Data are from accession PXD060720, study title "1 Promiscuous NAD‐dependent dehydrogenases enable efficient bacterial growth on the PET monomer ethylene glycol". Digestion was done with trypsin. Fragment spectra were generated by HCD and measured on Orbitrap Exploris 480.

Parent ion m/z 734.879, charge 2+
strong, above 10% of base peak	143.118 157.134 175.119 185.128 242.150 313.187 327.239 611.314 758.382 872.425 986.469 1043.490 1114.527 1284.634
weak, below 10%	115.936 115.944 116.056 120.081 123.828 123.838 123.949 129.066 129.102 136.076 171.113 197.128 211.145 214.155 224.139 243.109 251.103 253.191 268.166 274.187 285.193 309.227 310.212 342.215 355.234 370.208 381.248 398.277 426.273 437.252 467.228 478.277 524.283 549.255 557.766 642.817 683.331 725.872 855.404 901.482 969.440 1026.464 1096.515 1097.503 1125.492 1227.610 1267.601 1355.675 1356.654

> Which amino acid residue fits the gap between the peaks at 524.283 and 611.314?
Observed 87.031, residue mass 87.032, matched to serine (S).

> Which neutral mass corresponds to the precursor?
M = (m/z − 1.00728) × 2 = 1467.743 Da.

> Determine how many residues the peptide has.
Residues: 14.

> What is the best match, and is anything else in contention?
LAGIAGNNFSSYVR (confidence 99%)

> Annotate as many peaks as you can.
120.081  imm. F
129.066  internal-AG
136.076  imm. Y
143.118  internal-GI-CO
157.134  a2
171.113  internal-GI
175.119  y1
185.128  b2
214.155  a3
224.139  b3-H2O
242.150  b3
243.109  internal-AGN
251.103  internal-SY
274.187  y2
313.187  internal-AGIA
327.239  a4
355.234  b4
398.277  a5
426.273  b5
437.252  y3
524.283  y4
549.255  y10-NH3²⁺
557.766  y10²⁺
611.314  y5
642.817  y12²⁺
725.872  parent-H2O²⁺
758.382  y6
855.404  y7-NH3
872.425  y7
969.440  y8-NH3
986.469  y8
1026.464  y9-NH3
1043.490  y9
1096.515  y10-H2O
1097.503  y10-NH3
1114.527  y10
1227.610  y11
1267.601  y12-NH3
1284.634  y12
1355.675  y13

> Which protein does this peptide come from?
DUF1852 domain-containing protein (Pden_1354, A1B1R2), residues 109 to 122.

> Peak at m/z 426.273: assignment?
The annotation at m/z 426.273 is b5, which stands for the first 5 residues (LAGIA), charge 1+.

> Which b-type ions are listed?
b2, b3, b4 and b5.

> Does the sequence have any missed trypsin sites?
No missed cleavages.